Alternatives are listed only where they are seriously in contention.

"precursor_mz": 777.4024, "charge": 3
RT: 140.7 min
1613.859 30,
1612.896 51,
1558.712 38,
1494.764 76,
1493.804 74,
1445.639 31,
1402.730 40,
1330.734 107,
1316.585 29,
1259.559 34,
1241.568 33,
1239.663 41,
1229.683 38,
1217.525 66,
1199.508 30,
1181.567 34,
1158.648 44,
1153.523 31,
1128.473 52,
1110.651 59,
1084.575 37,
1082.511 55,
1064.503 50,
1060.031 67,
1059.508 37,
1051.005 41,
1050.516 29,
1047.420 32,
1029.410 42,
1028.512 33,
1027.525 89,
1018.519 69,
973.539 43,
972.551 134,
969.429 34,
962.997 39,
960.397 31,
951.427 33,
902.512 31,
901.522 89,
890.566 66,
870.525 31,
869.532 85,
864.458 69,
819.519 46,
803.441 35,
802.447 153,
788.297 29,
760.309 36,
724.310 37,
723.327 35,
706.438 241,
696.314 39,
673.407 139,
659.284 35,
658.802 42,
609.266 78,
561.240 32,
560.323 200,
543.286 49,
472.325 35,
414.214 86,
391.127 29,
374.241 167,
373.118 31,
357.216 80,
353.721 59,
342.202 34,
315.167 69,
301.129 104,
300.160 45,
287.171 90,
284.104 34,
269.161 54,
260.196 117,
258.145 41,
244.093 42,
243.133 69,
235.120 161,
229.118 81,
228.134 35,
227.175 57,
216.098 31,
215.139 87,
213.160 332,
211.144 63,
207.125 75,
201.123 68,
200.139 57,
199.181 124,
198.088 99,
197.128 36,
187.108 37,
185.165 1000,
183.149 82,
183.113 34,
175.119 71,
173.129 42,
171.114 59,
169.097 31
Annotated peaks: y2 +LK = 260.196 | y3 +N = 374.241 | y4 +W = 560.323 | y5 +L = 673.407 | y6 +E = 802.447 | y7 +V = 901.522 | y8 +A = 972.551 | y10 +SV = 1158.648 | y11 +A = 1229.683 | y12 +T = 1330.734 | y13 +Y = 1493.804 | y15++ +PH = 864.458 | y19++ = 1059.508 | b2 +VI = 213.160 | b3 +E = 342.202 | b12 = 1259.559 | y3-NH3 = 357.216 | y4-NH3 = 543.286 | y14-NH3 = 1613.859 | y19-CH4SO++ = 1027.525 | y19-H2O++ = 1050.516 | y19-NH3++ = 1051.005 | b12-H2O = 1241.568 | a2 = 185.165 | int SV-H2O = 169.097 | int VA = 171.114 | int SV = 187.108 | int NL-CO = 200.139 | int VE-CO = 201.123 | int PH-CO = 207.125 | int IE-CO = 215.139 | int NL = 228.134 | int VE = 229.118 | int PH = 235.120 | int IE = 243.133 | int EGG = 244.093 | int ASV = 258.145 | int HY = 301.129 | int EGGM[+15.9949] = 391.127 | int LWN = 414.214
Interpretation: VIEGGM[+15.9949]PHYTASVAVELWNLK 0.99
Modifications: oxidation on M6
Theoretical neutral mass: 2329.1777 Da
Cleavages seen: 15 of 20
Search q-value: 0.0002
Protein match: Histidine acid phosphatase (pho-14, O17373)
Location: 346-366
Species: Caenorhabditis elegans
Measured neutral mass: 2329.185 Da

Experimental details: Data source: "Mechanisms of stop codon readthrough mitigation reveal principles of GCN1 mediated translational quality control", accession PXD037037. Species in the dataset: Caenorhabditis elegans and Homo sapiens. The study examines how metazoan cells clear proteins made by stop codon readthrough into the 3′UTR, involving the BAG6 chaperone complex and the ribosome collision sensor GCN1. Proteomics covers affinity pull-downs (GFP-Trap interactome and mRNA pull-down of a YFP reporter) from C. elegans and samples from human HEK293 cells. Proteins were subjected to digestion with trypsin. Fragmentation was carried out by HCD, with Q Exactive HF as the instrument.